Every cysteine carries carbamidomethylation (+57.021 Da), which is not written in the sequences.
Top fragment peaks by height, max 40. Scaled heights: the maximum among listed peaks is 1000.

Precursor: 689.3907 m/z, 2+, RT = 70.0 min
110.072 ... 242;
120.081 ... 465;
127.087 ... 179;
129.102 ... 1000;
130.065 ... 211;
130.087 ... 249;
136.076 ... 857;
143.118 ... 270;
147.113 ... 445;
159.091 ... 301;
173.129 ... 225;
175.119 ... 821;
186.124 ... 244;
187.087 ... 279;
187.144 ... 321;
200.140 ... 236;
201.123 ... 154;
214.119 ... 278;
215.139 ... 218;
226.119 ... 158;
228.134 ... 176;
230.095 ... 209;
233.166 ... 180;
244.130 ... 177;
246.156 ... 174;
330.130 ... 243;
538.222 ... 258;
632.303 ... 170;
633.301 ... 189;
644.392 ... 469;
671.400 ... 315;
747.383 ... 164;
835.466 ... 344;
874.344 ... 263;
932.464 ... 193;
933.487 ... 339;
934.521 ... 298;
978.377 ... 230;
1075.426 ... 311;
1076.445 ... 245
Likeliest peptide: TVDKVTAFIVER 90%
Modifications: none | Elemental formula: C62H104N16O19 | Mass error: +0.3 ppm | Matched intensity: 19% | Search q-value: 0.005 | Protein: Very long-chain specific acyl-CoA dehydrogenase, mitochondrial (GEV33_002332, A0A8J6HVT5) | Residues: 251-262 | Taxon: Tenebrio molitor
Annotation:
110.072 ... 242 ?;
120.081 ... 465 imm F;
127.087 ... 179 ?;
129.102 ... 1000 ?;
130.065 ... 211 ?;
130.087 ... 249 ?;
136.076 ... 857 ?;
143.118 ... 270 ?;
147.113 ... 445 ?;
159.091 ... 301 ?;
173.129 ... 225 a2;
175.119 ... 821 y1;
186.124 ... 244 ?;
187.087 ... 279 ?;
187.144 ... 321 ?;
200.140 ... 236 ?;
201.123 ... 154 b2;
214.119 ... 278 ?;
215.139 ... 218 ?;
226.119 ... 158 ?;
228.134 ... 176 ?;
230.095 ... 209 ?;
233.166 ... 180 ?;
244.130 ... 177 ?;
246.156 ... 174 ?;
330.130 ... 243 ?;
538.222 ... 258 ?;
632.303 ... 170 ?;
633.301 ... 189 ?;
644.392 ... 469 ?;
671.400 ... 315 ?;
747.383 ... 164 ?;
835.466 ... 344 y7;
874.344 ... 263 ?;
932.464 ... 193 ?;
933.487 ... 339 ?;
934.521 ... 298 y8;
978.377 ... 230 ?;
1075.426 ... 311 ?;
1076.445 ... 245 ?

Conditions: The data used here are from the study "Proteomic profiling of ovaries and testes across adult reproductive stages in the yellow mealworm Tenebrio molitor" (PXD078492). Taxon: Tenebrio molitor. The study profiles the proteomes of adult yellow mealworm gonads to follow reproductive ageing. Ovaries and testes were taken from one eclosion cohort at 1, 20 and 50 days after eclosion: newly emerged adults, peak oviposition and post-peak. Recorded for this sample: material: ovary; time: 1 days post-eclosion. Enzyme used for proteolysis: trypsin. Fragment spectra were generated by HCD and measured on Q Exactive HF.